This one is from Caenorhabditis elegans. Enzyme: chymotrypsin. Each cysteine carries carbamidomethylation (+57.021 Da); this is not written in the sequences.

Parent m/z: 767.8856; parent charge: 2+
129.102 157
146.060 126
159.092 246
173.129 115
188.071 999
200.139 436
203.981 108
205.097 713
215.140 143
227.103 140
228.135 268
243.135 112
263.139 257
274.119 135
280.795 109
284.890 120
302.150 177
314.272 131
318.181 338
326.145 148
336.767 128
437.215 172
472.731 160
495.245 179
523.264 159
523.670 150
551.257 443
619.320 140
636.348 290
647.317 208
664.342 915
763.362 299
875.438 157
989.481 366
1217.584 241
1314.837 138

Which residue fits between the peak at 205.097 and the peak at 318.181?
The gap is 113.084, which matches leucine or isoleucine (L/I), residue mass 113.084.

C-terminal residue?
Tryptophan, W.

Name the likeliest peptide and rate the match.
NLGEHLPNNVELW (prob. 0.99)

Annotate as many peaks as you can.
- b6+, 664.34
- y1+, 205.10
- b5+, 551.26
- a2+, 200.14
- b9+, 989.48
- y2+, 318.18
- a6+, 636.35
- b2+, 228.14
- imm(W), 159.09
- b11+, 1217.58
- b6-NH3+, 647.32
- b9++, 495.25
- internal LGEH, 437.22
- a5+, 523.26
- b8+, 875.44
- internal PNN, 326.15
- internal EL-CO, 215.14
- internal EL, 243.14

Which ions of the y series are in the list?
y1 and y2.

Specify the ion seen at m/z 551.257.
That's b5+ at m/z 551.257, in other words the first 5 residues (NLGEH), charge 1+.